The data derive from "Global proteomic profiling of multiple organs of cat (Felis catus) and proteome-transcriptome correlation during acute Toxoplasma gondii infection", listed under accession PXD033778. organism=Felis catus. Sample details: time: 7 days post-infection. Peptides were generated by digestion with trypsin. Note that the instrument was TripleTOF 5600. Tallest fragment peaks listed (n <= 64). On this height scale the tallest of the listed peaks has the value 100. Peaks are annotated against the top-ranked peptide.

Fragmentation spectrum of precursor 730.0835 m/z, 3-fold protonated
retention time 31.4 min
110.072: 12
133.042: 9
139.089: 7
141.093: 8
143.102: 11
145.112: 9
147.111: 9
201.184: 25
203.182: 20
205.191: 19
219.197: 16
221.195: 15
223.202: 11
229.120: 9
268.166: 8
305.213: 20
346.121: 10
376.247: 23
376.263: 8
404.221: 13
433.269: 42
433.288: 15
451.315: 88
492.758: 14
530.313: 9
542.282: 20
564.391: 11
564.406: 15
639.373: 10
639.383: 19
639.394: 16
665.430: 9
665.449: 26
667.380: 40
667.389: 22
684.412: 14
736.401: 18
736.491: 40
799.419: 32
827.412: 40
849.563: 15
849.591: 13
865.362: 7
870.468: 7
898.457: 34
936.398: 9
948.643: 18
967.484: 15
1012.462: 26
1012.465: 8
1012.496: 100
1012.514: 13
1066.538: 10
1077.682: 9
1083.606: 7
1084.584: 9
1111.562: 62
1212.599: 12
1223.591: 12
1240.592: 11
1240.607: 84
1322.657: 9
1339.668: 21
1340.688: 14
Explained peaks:
451.315  y1+ +K[+304.2054]
564.406  y2+ +L
665.449  y3+ +T
736.491  y4+ +A
849.563  y5+ +I
948.643  y6+ +V
1077.682  y7+ +E
376.247  b1+ +[+304.2054]-A
433.269  b2+ +G
667.380  b4+ +PH
827.412  b5+ +C[+57.0215]
898.457  b6+ +A
1012.496  b7+ +N
1111.562  b8+ +V
1240.607  b9+ +E
1339.668  b10+ +V
1223.591  b9-NH3+
1322.657  b10-NH3+
639.383  a4+
799.419  a5+
229.120  int VE
346.121  int C[+57.0215]AN
110.072  H immonium
133.042  C(cam) immonium
305.213  intact tag
Assignment: [+304.2054]-AGPHC[+57.0215]ANVEVIATLK[+304.2054]
P(correct): 0.99
Alternatives: none found
Calculated monoisotopic mass: 2187.2295 Da
Backbone bonds with an ion: 13 of 14
Protein match: C-X-C motif chemokine (PPBP, A0ABI7X6W7)
Location: 72-86
Measured neutral mass: 2187.229 Da
Stretches of unproven order: P3-H4